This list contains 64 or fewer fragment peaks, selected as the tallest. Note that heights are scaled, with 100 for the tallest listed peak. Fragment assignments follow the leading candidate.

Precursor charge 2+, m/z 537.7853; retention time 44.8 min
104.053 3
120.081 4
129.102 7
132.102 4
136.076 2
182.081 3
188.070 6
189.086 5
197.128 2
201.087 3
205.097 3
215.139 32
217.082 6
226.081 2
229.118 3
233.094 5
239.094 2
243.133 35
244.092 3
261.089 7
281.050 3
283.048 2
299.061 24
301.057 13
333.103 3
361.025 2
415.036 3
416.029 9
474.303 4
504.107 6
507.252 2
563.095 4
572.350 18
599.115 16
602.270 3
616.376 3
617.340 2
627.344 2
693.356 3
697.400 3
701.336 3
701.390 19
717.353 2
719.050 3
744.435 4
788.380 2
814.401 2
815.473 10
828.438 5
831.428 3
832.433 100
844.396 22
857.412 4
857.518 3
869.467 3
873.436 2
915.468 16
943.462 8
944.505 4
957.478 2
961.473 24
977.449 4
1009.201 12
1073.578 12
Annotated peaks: y1+ +L 132.10, y5+ 572.35, y6+ +E 701.39, y7+ +M 832.43, y8+ +E 961.47, b2+ +LE 243.13, b7+ 844.40, b8+ +V 943.46, a2+ 215.14, a8+ 915.47, internal EM-CO 233.09, internal EM 261.09, imm(M) 104.05
Best candidate: LEMEGRQVL (99%)
Modified residues: none | Molecular formula: C45H79N13O15S | Theoretical neutral mass: 1073.5539 Da | Source protein: Integrator complex subunit 11 (INTS11, Q5TA45) | Protein's organism: Homo sapiens | Neutral mass: 1073.556 Da

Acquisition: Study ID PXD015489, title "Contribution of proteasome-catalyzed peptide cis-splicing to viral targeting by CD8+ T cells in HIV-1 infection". Taxonomy: Homo sapiens. Sample conditions: strain: C8166; material: T cell line cells; treatment: HIV-1 IIIB infection; extract: HLA class I-bound peptides (W6/32 immunoprecipitation). The peptides were measured without protease digestion. The peptides were measured on Orbitrap Fusion Lumos.